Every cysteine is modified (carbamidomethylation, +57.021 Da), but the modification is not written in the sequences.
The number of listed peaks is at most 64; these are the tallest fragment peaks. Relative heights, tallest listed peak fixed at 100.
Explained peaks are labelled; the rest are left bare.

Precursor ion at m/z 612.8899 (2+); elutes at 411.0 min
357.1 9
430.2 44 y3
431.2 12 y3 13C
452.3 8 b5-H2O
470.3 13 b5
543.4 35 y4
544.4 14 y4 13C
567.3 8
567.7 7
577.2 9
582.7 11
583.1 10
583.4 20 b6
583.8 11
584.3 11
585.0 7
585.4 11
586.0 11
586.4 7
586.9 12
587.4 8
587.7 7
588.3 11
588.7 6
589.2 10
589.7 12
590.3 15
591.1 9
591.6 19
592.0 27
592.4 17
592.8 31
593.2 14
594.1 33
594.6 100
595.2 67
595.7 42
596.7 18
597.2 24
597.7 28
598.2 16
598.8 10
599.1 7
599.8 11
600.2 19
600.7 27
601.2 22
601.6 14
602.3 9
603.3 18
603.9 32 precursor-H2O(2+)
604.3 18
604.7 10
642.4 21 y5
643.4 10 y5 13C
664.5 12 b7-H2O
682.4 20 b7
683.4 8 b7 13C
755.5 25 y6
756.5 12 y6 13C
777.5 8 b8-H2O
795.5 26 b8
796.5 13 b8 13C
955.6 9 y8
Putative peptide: VGLSLLVLPWK
Estimated probability: 99%
Molecular formula: C61H101N13O13 | Error: +0.9 ppm | Share of listed intensity explained: 30% | Bond coverage: 5 of 10 | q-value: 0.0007 | Observed mass: 1223.765 Da

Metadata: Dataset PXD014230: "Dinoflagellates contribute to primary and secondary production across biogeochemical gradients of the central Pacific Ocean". Conditions of this sample: organism: marine plankton community; material: particulate biomass on filter; setting: 500 m depth; station: 5. Enzyme used for proteolysis: trypsin. Instrument for these spectra: Orbitrap Fusion. Fragment tolerance: 0.5 m/z.